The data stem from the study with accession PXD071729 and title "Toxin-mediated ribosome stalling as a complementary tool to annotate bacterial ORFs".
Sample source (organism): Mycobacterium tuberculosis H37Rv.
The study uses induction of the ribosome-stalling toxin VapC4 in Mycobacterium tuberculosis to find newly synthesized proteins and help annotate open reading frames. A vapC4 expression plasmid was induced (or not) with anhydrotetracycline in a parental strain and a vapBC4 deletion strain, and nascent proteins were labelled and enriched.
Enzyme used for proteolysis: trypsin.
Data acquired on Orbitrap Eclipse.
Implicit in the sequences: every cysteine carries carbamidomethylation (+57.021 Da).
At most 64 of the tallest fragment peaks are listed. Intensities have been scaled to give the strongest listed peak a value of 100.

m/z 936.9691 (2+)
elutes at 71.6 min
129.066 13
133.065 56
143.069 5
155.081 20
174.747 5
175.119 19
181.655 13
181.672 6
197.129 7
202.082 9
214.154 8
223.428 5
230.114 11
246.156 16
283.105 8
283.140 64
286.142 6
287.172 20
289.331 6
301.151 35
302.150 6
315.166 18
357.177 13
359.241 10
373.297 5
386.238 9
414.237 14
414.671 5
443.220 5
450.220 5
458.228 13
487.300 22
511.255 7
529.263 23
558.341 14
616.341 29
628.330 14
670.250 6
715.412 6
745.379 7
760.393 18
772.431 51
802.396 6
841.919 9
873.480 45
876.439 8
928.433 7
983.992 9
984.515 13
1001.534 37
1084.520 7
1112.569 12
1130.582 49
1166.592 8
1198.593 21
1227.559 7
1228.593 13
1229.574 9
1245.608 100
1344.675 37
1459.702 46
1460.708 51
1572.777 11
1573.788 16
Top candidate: ATQIDVDEQTGVEQLAR (99%)
Modified residues: none
Calculated mass: 1871.9225 Da
Precursor error: +0.6 ppm
Bonds covered: 14 of 16
Source protein: Phthioceranic/hydroxyphthioceranic acid synthase (pks2, P9WQE9)
Residues: 1367-1383
Order not shown by the fragments: A1-Q3
Assignments: b2-H2O at 155.081, y1 at 175.119, internal TQ at 230.114, y2 at 246.156, b3-H2O at 283.140, internal GVE at 286.142, b3 at 301.151, internal QID at 357.177, y3 at 359.241, a4 at 386.238, b4 at 414.237, internal TQID at 458.228, y4 at 487.300, b5-H2O at 511.255, b5 at 529.263, y5 at 616.341, b6 at 628.330, y6 at 715.412, y7 at 772.431, y15-H2O++ at 841.919, y8 at 873.480, y9-NH3 at 984.515, y9 at 1001.534, y10-H2O at 1112.569, y10 at 1130.582, y11 at 1245.608, y12 at 1344.675, y13 at 1459.702, y13 isotope at 1460.708, y14 at 1572.777, y14 isotope at 1573.788